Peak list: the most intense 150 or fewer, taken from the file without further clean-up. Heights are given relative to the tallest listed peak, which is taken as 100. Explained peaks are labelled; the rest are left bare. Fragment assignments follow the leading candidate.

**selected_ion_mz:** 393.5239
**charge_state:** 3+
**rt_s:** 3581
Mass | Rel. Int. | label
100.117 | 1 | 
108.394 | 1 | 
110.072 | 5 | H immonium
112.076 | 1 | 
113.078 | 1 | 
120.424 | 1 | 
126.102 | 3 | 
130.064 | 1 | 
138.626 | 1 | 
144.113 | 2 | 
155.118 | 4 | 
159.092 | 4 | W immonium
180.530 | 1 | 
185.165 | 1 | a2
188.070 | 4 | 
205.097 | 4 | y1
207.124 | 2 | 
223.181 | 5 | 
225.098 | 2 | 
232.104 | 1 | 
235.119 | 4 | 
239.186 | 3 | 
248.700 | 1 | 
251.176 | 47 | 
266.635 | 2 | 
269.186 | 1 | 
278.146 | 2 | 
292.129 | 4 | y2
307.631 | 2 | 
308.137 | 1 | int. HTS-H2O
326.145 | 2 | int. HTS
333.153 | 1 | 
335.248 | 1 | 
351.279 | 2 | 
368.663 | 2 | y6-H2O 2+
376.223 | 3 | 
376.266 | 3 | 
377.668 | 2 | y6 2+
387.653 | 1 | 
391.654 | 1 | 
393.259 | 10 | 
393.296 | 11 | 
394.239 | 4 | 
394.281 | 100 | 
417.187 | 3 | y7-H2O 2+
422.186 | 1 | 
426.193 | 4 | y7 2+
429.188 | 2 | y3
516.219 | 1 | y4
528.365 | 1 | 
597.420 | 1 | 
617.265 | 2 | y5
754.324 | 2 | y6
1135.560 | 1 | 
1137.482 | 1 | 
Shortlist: {"VLDPHTSHSW": "confident, 99%"}
Modified residues: none; Share of listed intensity explained: 14%; Cleavages seen: 7 of 9; Species: Homo sapiens; Precursor neutral mass: 1177.550 Da; Stretches of unproven order: V1-D3

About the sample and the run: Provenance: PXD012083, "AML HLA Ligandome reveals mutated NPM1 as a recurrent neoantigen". The sample analysed here came from Homo sapiens. The sample: material: peripheral blood mononuclear cells; clinical group: acute myeloid leukemia; extract: HLA-bound peptides (immunoprecipitation). The workflow contained no protease digestion step. Fragmentation type: HCD.